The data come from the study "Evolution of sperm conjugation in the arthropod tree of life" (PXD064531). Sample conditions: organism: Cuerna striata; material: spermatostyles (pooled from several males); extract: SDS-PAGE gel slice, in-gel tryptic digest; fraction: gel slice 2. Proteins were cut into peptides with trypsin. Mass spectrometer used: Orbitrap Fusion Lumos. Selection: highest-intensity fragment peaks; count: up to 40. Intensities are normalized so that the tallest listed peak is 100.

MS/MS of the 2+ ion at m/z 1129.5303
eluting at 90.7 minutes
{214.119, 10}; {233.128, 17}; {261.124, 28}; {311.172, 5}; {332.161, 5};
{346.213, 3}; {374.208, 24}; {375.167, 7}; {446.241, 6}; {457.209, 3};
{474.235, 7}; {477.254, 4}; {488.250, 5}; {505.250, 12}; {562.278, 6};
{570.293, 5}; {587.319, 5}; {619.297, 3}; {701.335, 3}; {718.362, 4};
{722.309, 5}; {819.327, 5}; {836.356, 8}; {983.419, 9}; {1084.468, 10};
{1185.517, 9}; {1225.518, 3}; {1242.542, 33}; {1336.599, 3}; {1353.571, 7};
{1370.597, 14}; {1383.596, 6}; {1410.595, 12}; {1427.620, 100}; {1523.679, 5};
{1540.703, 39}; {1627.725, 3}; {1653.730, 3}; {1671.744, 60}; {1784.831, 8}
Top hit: VNPYIMIGQGTTFNC[+57.0215]GGLC[+57.0215]R, 99%
Modified residues: carbamidomethylation on C15 and carbamidomethylation on C19
Theoretical neutral mass: 2257.0442 Da
Precursor error: +0.8 ppm
Share of listed intensity explained: 95%
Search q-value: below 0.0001
Annotation: 562.278 (y5), 722.309 (y6), 836.356 (y7), 983.419 (y8), 1084.468 (y9), 1185.517 (y10), 1242.542 (y11), 1370.597 (y12), 1427.620 (y13), 1540.703 (y14), 1671.744 (y15), 1784.831 (y16), 214.119 (b2), 311.172 (b3), 474.235 (b4), 587.319 (b5), 718.362 (b6), 819.327 (y7-17), 1225.518 (y11-17), 1353.571 (y12-17), 1410.595 (y13-17), 1523.679 (y14-17), 1653.730 (y15-18), 457.209 (b4-17), 570.293 (b5-17), 701.335 (b6-17), 446.241 (a4), 233.128 (internal-PY-28), 261.124 (internal-PY), 374.208 (internal-PYI), 375.167 (internal-NPY), 488.250 (internal-NPYI), 505.250 (internal-PYIM)